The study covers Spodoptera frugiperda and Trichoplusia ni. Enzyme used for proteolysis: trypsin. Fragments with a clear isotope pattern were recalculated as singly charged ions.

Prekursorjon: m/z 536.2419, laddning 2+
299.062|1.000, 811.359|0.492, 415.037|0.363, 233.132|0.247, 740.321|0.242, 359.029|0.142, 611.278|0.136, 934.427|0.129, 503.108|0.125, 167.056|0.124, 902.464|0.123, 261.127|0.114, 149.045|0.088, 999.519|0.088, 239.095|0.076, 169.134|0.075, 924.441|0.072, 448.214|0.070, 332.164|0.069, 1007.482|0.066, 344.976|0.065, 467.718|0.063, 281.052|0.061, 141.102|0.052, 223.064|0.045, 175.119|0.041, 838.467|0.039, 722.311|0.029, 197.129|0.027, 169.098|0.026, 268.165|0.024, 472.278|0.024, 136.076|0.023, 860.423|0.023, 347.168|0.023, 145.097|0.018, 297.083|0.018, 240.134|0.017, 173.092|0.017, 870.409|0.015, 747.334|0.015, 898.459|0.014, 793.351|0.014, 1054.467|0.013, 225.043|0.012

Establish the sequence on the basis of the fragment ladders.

Precursor at m/z 536.2419 and 2+, hence neutral mass 1070.469 Da.

Here is the y series, read from the C-terminus and starting from water plus a proton (19.018):
y1 175.119: +156.101 = R
y3 347.168: +172.049 = a mass that would fit D + G
y4 448.214: +101.046 = T
y5 611.278: +163.064 = Y
y6 740.321: +129.043 = E
y7 811.359: +71.038 = A
y8 924.441: +113.082 = L/I
MH+ minus the last y ion: 147.04 = M(+15.99)

b series, read from the N-terminus, starting from a proton (1.007):
b2 261.127: +260.120 = a mass that would fit L/I + M(+15.99), or P + Y
b3 332.164: +71.037 = A

These singly charged ions give only part of the sequence: M(ox)LAEYT[172.049 Da]R. L is written for L/I.

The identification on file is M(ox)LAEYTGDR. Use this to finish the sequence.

GD accounts for the 172.049 gap (calc. 172.048).
Whole peptide: calculated 1070.470 Da, measured 1070.469.

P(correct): 0.99
Labelled peaks: 136.08: Imm-Y, 175.12: y1, 197.13: b2-CH4SO, 233.13: a2, 261.13: b2, 268.17: b3-CH4SO, 332.16: b3, 347.17: y3, 448.21: y4, 611.28: y5, 722.31: y6-H2O, 740.32: y6, 793.35: y7-H2O, 811.36: y7, 924.44: y8